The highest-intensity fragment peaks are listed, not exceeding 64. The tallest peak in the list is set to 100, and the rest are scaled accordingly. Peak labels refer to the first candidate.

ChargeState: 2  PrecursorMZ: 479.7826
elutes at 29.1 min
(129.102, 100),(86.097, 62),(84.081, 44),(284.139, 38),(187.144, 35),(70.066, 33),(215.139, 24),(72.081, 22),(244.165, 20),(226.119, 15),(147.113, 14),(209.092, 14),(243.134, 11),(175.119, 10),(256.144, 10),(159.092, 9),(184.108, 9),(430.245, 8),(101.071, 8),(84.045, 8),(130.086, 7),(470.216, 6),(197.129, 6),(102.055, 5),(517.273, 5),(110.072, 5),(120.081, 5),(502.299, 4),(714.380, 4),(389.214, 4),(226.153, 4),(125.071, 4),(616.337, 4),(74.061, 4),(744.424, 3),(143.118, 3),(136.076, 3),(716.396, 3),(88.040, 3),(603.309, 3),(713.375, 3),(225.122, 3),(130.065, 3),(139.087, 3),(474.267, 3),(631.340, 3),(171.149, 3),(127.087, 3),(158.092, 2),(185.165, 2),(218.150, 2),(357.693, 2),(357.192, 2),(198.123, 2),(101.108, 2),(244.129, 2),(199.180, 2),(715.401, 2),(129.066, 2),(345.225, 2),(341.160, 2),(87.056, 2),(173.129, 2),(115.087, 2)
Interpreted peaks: {"y1": 147.113, "y2": 218.150, "y4": 389.214, "y5": 502.299, "y6": 631.340, "y7": 744.424, "b2": 215.139, "y1-H2O": 129.102, "y1-NH3": 130.086, "b2-H2O": 197.129, "a1": 74.061, "a2": 187.144, "imm. E-H2O": 84.045, "imm. K-NH3": 84.081, "imm. L/I": 86.097, "imm. N": 87.056, "imm. K": 101.108, "imm. E": 102.055}
Leading candidate: TLLEIGNAK (prob. 99%)
Modified residues: none
Formula: C42H75N11O14
Monoisotopic mass: 957.5495 Da
Cleavages seen: 6 of 8
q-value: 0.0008
Precursor neutral mass: 957.551 Da

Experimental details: Protease: trypsin. Note that fragmentation was by HCD.